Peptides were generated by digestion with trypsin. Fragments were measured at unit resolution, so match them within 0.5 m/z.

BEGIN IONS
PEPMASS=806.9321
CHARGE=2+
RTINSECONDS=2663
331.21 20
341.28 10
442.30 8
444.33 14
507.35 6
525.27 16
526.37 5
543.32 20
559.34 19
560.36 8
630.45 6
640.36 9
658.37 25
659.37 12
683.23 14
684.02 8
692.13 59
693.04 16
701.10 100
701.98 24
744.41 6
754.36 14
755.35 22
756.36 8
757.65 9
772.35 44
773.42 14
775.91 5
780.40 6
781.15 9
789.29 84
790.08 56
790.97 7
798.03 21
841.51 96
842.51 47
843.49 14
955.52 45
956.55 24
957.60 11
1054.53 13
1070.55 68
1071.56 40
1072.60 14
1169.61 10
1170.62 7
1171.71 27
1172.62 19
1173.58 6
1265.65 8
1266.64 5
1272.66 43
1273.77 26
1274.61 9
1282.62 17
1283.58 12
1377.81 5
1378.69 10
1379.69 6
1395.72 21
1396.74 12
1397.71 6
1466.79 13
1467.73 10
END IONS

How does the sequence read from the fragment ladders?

With a charge of 2+, the precursor at m/z 806.9321 amounts to 1611.850 Da as a neutral molecule.

y ladder, starting at 19.018 for water plus a proton, read from the C-terminus:
y? 331.21: +312.19 = perhaps R + R
y? 444.33: +113.12 = L/I
y? 559.34: +115.01 = D
y? 841.51: +282.17 = a gap (residues unknown)
y? 955.52: +114.01 = N
y? 1070.55: +115.03 = D
y? 1171.71: +101.16 = T
y? 1272.66: +100.95 = T
End of the y ladder to MH+: 340.20 = a gap (residues unknown)

b series, N-terminal residue first, counted from a proton (1.007):
b? 341.28: +340.27 = a gap (residues unknown)
b? 442.30: +101.02 = T
b? 543.32: +101.02 = T
b? 658.37: +115.05 = D
b? 772.35: +113.98 = N
b? 1054.53: +282.18 = a gap (residues unknown)
b? 1169.61: +115.08 = D
b? 1282.62: +113.01 = L/I
b? 1395.72: +113.10 = L/I
b? 1466.79: +71.07 = A
What remains between the final b ion and the whole peptide (MH+, less water)? 128.06 = K/Q

Together the steps give <340.27>TTDN<282.18>DLLA(K/Q), with each open stretch written as its mass. L stands for leucine or isoleucine, which have the same mass.

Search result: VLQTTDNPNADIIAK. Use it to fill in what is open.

340.27 Da is VLQ, whose residues add up to 340.211.
282.18 Da is PNA, whose residues add up to 282.133.
Total: 1611.847 Da calculated, 1611.850 Da from the precursor.

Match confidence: 0.99
Fragment annotation: 331.21 -> y3; 341.28 -> b3; 442.30 -> b4; 444.33 -> y4; 525.27 -> b5-H2O; 543.32 -> b5; 559.34 -> y5; 560.36 -> y5+i; 640.36 -> b6-H2O; 658.37 -> b6; 659.37 -> b6+i; 701.10 -> y13²⁺; 754.36 -> b7-H2O; 755.35 -> b7-NH3; 756.36 -> b7-NH3+i; 757.65 -> y14²⁺; 772.35 -> b7; 773.42 -> b7+i; 798.03 -> parent-H2O²⁺; 841.51 -> y8; 842.51 -> y8+i; 955.52 -> y9; 956.55 -> y9+i; 1054.53 -> b10; 1070.55 -> y10; 1071.56 -> y10+i; 1169.61 -> b11; 1170.62 -> b11+i; 1171.71 -> y11; 1172.62 -> y11+i; 1265.65 -> b12-NH3; 1266.64 -> b12-NH3+i; 1272.66 -> y12; 1273.77 -> y12+i; 1282.62 -> b12; 1283.58 -> b12+i; 1377.81 -> b13-H2O; 1378.69 -> b13-NH3; 1379.69 -> b13-NH3+i; 1395.72 -> b13; 1396.74 -> b13+i; 1466.79 -> b14; 1467.73 -> b14+i